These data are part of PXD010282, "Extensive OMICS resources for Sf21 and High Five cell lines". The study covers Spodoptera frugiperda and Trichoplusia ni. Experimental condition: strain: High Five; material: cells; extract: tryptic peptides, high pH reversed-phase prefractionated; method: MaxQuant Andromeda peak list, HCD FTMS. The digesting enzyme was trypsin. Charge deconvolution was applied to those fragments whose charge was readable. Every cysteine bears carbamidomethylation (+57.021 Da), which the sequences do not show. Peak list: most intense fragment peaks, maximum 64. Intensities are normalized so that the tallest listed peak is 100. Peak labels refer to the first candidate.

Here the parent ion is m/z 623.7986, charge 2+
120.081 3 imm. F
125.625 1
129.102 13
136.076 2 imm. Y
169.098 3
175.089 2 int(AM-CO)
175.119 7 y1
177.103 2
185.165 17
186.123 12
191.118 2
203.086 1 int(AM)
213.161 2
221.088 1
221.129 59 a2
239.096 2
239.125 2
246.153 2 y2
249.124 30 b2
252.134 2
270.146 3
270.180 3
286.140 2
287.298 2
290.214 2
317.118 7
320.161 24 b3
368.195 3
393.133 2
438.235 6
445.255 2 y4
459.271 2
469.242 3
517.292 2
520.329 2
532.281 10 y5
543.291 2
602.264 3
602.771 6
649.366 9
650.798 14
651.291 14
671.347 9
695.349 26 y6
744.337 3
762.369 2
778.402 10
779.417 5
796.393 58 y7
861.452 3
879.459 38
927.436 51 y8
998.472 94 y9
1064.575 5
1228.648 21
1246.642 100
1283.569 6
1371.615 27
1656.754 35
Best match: TFAMTYSQAAR (confident, 99%)
Formula: C54H83N15O17S; Monoisotopic mass: 1245.5812 Da; Error: +1.2 ppm; Matched intensity: 48%; Bond coverage: 8 of 10; Order taken from the database: T1-F2, Q8-A9